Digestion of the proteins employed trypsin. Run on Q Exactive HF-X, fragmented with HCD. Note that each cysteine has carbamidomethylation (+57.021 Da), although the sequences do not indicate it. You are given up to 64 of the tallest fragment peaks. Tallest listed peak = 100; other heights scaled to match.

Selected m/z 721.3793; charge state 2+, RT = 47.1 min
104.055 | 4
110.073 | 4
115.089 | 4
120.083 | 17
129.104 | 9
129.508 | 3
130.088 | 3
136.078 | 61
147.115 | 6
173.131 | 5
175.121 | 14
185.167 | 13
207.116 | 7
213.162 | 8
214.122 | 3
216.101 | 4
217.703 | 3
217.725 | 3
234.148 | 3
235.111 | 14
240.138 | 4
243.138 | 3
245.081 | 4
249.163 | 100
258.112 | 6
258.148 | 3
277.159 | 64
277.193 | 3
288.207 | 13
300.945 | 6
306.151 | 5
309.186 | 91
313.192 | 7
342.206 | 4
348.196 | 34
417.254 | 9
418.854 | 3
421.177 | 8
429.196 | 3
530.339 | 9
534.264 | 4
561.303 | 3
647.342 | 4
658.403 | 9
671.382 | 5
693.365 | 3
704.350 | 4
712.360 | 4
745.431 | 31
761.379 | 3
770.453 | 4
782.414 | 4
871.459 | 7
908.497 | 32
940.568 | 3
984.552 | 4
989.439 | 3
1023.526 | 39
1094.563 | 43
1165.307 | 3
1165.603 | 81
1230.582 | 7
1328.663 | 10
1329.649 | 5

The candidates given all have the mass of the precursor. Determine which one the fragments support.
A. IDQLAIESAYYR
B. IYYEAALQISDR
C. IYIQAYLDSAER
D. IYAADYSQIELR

D
Matched b and y ion counts: 2 for A, 4 for B, 4 for C and 12 for D.

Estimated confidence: firm
Peak annotations: 136.08: imm(Y), 175.12: y1, 207.12: internal-YA-CO, 216.10: internal-SQ, 235.11: internal-YA, 243.14: internal-IE, 249.16: a2, 258.11: internal-AAD, 277.16: b2, 288.21: y2, 306.15: internal-YAA, 348.20: b3, 417.25: y3, 421.18: internal-YAAD, 530.34: y4, 534.26: b5, 658.40: y5, 745.43: y6, 908.50: y7, 1023.53: y8, 1094.56: y9, 1165.60: y10, 1328.66: y11